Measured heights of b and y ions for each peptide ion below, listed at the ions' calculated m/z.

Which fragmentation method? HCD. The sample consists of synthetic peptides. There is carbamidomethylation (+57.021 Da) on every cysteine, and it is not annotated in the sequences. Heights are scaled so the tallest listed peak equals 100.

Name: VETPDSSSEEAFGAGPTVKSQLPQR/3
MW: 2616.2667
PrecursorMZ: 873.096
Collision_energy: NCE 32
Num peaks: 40
175.119 8 y1
229.118 100 b2
303.178 1 y2
330.166 20 b3
400.230 36 y3
428.754 5 y7^2+
478.288 2 y8^2+
513.314 9 y4
528.812 1 y9^2+
577.338 11 y10^2+
605.849 19 y11^2+
629.278 1 b6
641.367 14 y12^2+
641.373 14 y5
669.878 22 y13^2+
716.310 1 b7
728.405 29 y6
743.412 19 y14^2+
778.931 16 y15^2+
843.452 14 y16^2+
856.500 25 y7
907.973 10 y17^2+
932.384 1 b9
951.489 17 y18^2+
955.568 6 y8
995.005 13 y19^2+
1038.521 22 y20^2+
1056.616 3 y9
1061.427 1 b10
1096.035 16 y21^2+
1144.561 32 y22^2+
1153.669 14 y10
1195.085 7 y23^2+
1210.690 21 y11
1259.606 1 y24^2+
1281.727 7 y12
1338.749 18 y13
1485.817 9 y14
1556.854 4 y15
1685.897 2 y16

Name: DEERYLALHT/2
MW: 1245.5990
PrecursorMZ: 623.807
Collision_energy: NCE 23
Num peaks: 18
120.066 1 y1
245.077 1 b2
257.124 32 y2
370.208 6 y3
437.251 3 y7^2+
439.206 1 b7^2+
441.246 5 y4
495.748 2 b8^2+
501.772 20 y8^2+
530.221 1 b4
554.330 1 y5
564.278 100 b9^2+
566.293 17 y9^2+
693.284 1 b5
717.393 1 y6
806.368 4 b6
877.405 8 b7
990.489 42 b8

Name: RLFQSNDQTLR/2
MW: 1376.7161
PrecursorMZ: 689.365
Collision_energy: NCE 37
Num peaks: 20
175.119 83 y1
270.192 7 b2
288.203 13 y2
417.261 14 b3
431.214 9 b7^2+
517.309 95 y4
545.319 21 b4
545.767 3 b9^2+
632.336 15 y5
632.352 15 b5
746.379 23 y6
746.394 23 b6
833.411 23 y7
861.421 100 b7
961.470 19 y8
989.480 18 b8
1090.528 19 b9
1108.538 35 y9
1203.612 9 b10
1221.622 25 y10